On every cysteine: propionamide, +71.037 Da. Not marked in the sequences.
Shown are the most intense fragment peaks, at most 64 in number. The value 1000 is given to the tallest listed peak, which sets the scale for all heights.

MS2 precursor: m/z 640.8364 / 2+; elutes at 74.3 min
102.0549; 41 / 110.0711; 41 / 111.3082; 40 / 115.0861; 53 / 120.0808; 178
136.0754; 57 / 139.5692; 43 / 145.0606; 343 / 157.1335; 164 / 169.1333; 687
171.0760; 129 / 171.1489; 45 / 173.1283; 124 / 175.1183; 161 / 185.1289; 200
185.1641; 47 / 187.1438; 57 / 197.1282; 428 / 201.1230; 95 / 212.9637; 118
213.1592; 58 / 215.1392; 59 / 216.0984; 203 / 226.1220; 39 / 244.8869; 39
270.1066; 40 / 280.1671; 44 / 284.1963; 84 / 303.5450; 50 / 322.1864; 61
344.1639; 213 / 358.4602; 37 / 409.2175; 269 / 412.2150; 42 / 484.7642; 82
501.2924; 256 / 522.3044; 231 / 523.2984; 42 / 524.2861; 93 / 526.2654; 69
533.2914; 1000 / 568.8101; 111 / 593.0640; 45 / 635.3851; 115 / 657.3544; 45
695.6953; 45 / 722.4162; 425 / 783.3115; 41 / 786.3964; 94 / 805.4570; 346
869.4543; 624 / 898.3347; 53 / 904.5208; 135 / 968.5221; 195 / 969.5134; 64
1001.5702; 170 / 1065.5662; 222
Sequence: SGAPVM[Oxidation]SLLSFR 99%
PTMs: oxidation on M6
Precursor mass error: -0.9 ppm
Intensity explained: 77%
Backbone bonds with an ion: 10 of 11
Residues whose order the peaks leave open: S1-G2
Annotation:
120.0808,immonium F
145.0606,b2
169.1333,internal PV-CO
173.1283,internal SL-CO
175.1183,y1
197.1282,internal PV
201.1230,internal SL
216.0984,b3
322.1864,y2
344.1639,internal PVM[Oxidation]
409.2175,y3
412.2150,b5
484.7642,y8++
501.2924,y9-CH4SO++
522.3044,y4
524.2861,y9-H2O++
533.2914,y9++
568.8101,y10++
635.3851,y5
722.4162,y6
805.4570,y7-CH4SO
869.4543,y7
904.5208,y8-CH4SO
968.5221,y8
1001.5702,y9-CH4SO
1065.5662,y9

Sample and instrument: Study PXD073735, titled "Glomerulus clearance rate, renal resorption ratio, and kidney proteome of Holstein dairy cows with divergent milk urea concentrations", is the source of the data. The sample analysed here came from Bos taurus. Sample details: strain: German Holstein; material: kidney cortex and medulla; medium: total mixed ration, 15% crude protein. Enzyme used for proteolysis: trypsin. Mass spectrometer: Q Exactive HF.